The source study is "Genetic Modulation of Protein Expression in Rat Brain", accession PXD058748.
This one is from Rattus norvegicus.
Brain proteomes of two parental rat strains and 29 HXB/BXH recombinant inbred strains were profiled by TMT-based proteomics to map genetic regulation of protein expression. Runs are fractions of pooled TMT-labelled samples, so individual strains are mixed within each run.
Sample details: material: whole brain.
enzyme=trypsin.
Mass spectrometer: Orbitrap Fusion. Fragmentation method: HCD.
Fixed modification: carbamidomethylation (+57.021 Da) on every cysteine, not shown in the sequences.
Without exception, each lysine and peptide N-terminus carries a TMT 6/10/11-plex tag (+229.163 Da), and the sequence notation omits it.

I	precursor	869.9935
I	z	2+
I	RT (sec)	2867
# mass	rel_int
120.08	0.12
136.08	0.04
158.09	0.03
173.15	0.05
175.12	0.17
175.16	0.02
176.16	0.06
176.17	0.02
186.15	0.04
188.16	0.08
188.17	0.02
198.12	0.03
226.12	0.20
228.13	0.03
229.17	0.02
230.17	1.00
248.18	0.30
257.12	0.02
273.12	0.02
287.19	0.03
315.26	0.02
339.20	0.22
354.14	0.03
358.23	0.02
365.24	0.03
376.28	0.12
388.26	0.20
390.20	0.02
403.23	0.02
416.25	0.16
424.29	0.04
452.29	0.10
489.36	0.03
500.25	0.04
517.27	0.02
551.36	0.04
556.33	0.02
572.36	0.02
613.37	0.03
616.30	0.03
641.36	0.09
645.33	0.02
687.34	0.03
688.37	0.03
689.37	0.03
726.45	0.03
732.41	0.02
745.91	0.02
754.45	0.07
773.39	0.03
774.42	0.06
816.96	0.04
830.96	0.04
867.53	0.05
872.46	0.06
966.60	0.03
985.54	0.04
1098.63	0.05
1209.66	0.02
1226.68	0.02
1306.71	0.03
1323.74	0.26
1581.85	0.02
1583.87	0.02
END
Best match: WPQLIVQQNLDR - 0.99
Modified residues: only the fixed ones
Monoisotopic mass: 1737.9729 Da
Precursor mass error: -0.3 ppm
Explained intensity: 62%
Bond coverage: 10 of 11
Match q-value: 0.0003
Protein match: Protocadherin 9 (Pcdh9, A0A8I5ZK96)
Position in protein: 201-212
Organism: Rattus norvegicus
Measured neutral mass: 1737.972 Da
Marked peaks: y1-17 = 158.09; y1 = 175.12; tag ion = 230.17; y2-17 = 273.12; internal PQL = 339.20; a1 = 388.26; y3 = 403.23; b1 = 416.25; internal PQLI = 452.29; y4-17 = 500.25; y4 = 517.27; internal PQLIV = 551.36; a3 = 613.37; b3 = 641.36; y5 = 645.33; a4 = 726.45; b4 = 754.45; y6 = 773.39; b5 = 867.53; y7 = 872.46; b6 = 966.60; y8 = 985.54; y9 = 1098.63; y10-17 = 1209.66; y10 = 1226.68; y11-17 = 1306.71; y11 = 1323.74